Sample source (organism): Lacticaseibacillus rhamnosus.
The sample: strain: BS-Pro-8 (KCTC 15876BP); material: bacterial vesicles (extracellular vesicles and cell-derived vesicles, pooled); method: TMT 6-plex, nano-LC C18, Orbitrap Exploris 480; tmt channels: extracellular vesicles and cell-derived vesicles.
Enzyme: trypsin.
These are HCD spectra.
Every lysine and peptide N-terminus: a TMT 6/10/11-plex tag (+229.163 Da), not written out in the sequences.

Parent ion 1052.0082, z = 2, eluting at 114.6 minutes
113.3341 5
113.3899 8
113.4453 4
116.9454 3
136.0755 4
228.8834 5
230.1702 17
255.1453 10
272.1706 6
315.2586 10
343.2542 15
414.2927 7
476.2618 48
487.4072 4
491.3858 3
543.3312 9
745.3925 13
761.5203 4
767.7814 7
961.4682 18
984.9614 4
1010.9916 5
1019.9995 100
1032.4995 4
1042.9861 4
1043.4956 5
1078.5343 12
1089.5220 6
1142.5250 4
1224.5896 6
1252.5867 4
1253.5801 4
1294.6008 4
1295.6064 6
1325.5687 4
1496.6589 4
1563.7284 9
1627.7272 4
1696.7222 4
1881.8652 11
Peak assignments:
1019.9995  p-CH4SO^2+
476.2618  y(4)
961.4682  b(7)
230.1702  tag ion
343.2542  b(1)
745.3925  b(5)
1078.5343  y(10)-CH4SO
315.2586  a(1)
255.1453  y(2)-NH3
543.3312  b(3)
1563.7284  b(13)-CH4SO
414.2927  b(2)
1295.6064  y(12)-CH4SO iso1
1224.5896  a(10)
1089.5220  b(9)
272.1706  y(2)
1043.4956  p-NH3^2+
1496.6589  y(14)-CH4SO
136.0755  Y immonium
1294.6008  y(12)-CH4SO
1627.7272  b(13)
1253.5801  b(10) iso1
1042.9861  p-H2O^2+
1252.5867  b(10)
1142.5250  y(10)
1032.4995  b(8)
Assignment: LAESDTDAGYM(+15.99)LDGFPR - fairly confident
Elemental formula: C88[13C]4H140N21[15N]O32S | Precursor error: +9.0 ppm